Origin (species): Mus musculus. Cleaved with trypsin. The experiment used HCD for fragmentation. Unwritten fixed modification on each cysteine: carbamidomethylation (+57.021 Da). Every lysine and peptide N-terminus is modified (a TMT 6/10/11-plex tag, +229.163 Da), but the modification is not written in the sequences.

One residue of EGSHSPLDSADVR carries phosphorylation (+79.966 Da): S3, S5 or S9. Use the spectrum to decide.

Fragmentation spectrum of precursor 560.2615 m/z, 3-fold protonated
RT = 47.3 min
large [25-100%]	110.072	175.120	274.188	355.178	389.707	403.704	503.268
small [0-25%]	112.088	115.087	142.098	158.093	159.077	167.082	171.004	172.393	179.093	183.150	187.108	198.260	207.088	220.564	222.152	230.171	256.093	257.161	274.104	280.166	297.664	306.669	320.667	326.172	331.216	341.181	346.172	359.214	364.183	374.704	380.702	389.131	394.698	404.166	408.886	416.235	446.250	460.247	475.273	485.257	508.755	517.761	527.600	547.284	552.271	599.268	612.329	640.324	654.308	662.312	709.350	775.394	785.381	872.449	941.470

The site of modification is S5; the peptide is EGSHS(ph)PLDSADVR. S5 accounts for b4^2+ at 320.667, b3 at 503.268 and b4 at 640.324, which S3 cannot do. When tested against y5 at 547.284, y6 at 662.312 and y7 at 775.394, the placement at S5 holds and the placement at S9 does not.

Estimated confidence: secure, 99%
Peak annotations: 110.072 [immonium H], 112.088 [immonium R-NH3], 158.093 [y1-NH3], 159.077 [int SA], 175.120 [y1], 230.171 [whole tag], 256.093 [int DSA-H2O], 257.161 [y2-NH3], 274.104 [int DSA], 274.188 [y2], 320.667 [b4^2+], 326.172 [int PLD], 331.216 [a1], 355.178 [b5-H3PO4^2+], 359.214 [b1], 389.131 [int DSAD], 403.704 [b6-H3PO4^2+], 404.166 [b5^2+], 416.235 [b2], 460.247 [y4], 475.273 [a3], 485.257 [b3-H2O], 503.268 [b3], 517.761 [b8-H3PO4^2+], 527.600 [precursor-H3PO4^3+], 547.284 [y5], 599.268 [int PLDSAD], 612.329 [a4], 640.324 [b4], 654.308 [b11-H3PO4^2+], 662.312 [y6], 709.350 [b5-H3PO4], 775.394 [y7], 872.449 [y8], 941.470 [y9-H3PO4]